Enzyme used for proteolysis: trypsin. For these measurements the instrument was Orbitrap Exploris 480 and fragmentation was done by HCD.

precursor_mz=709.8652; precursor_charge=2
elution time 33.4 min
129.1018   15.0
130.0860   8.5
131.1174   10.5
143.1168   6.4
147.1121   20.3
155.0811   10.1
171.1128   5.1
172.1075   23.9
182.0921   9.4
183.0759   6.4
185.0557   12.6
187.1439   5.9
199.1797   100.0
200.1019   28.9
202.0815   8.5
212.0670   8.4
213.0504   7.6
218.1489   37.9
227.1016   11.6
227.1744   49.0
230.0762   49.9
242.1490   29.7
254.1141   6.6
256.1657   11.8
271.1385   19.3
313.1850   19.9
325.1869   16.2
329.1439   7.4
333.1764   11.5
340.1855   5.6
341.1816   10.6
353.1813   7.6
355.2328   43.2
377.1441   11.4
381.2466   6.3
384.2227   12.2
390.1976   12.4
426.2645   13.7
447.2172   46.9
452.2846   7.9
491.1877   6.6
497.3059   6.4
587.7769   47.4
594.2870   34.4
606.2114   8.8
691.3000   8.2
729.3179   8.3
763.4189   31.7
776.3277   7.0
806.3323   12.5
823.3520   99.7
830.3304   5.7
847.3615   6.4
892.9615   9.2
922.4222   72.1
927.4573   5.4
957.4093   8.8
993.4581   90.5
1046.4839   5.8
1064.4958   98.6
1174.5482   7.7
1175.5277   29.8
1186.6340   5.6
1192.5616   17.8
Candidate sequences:
- LLQAAVDNFGGDAK 99%
Theoretical neutral mass: 1417.7201 Da; Precursor mass error: -3.0 ppm; Cleavages seen: 11 of 13; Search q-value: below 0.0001; Precursor neutral mass: 1417.716 Da
What each peak is: 129.1018: y1-H2O; 130.0860: y1-NH3; 143.1168: internal-AV-CO; 147.1121: y1; 171.1128: internal-AV; 172.1075: internal-QA-CO; 199.1797: a2; 200.1019: internal-QA; 202.0815: internal-DN-CO; 218.1489: y2; 227.1744: b2; 230.0762: internal-DN; 242.1490: internal-LQ; 271.1385: internal-QAA; 313.1850: internal-LQA; 329.1439: internal-VDN; 333.1764: y3; 355.2328: b3; 377.1441: internal-DNF; 384.2227: internal-LQAA; 390.1976: y4; 426.2645: b4; 447.2172: y5; 497.3059: b5; 587.7769: y12-H2O 2+; 594.2870: y6; 691.3000: y7-NH3; 806.3323: y8-NH3; 823.3520: y8; 922.4222: y9; 993.4581: y10; 1046.4839: y11-H2O; 1064.4958: y11; 1174.5482: y12-H2O; 1175.5277: y12-NH3; 1192.5616: y12